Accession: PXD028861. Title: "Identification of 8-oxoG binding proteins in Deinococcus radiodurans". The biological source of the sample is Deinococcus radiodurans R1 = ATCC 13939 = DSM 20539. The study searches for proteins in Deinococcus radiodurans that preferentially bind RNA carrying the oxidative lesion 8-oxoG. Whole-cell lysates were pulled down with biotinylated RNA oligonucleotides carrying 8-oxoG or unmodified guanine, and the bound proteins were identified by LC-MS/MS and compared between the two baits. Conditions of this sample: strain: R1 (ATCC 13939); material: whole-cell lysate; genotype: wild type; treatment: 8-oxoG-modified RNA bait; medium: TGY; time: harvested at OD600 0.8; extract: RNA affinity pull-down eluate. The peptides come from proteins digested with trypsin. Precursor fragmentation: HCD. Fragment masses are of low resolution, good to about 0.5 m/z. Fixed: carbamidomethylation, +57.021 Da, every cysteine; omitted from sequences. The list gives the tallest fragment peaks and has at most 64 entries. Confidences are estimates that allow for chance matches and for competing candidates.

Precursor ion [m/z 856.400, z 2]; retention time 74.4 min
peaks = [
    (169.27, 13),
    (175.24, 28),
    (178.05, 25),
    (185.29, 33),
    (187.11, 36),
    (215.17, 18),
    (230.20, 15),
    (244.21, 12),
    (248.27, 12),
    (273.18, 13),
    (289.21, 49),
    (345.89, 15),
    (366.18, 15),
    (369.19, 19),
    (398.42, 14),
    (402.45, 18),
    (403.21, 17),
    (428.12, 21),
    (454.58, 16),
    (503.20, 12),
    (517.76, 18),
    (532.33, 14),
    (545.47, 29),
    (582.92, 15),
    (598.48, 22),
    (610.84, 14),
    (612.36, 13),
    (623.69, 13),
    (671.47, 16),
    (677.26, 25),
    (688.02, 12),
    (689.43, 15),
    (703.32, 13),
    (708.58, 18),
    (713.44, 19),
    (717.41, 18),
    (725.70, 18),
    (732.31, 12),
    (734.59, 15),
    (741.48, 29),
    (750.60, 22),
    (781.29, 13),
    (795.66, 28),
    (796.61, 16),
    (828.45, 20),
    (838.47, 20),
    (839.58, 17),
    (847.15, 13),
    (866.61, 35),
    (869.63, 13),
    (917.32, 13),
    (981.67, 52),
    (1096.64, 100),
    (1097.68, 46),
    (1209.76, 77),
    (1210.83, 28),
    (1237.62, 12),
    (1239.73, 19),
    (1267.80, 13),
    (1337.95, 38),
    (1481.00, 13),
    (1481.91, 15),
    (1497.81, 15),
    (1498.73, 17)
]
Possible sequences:
- TLCQLDDASYAALDR	very high
Chemical formula: C71H114N20O27S | Calculated monoisotopic mass: 1710.7883 Da | Matched intensity: 47% | Bonds covered: 10 of 14 | Measured neutral mass: 1710.785 Da
Explained peaks: 175.24 [y1] | 187.11 [a2] | 215.17 [b2] | 398.42 [y7²⁺] | 545.47 [y5] | 598.48 [b5-H2O] | 708.58 [y6] | 713.44 [b6-H2O] | 795.66 [y7] | 796.61 [y7 isotope] | 828.45 [b7-H2O] | 866.61 [y8] | 981.67 [y9] | 1096.64 [y10] | 1097.68 [y10 isotope] | 1209.76 [y11] | 1210.83 [y11 isotope] | 1337.95 [y12] | 1497.81 [y13] | 1498.73 [y13 isotope]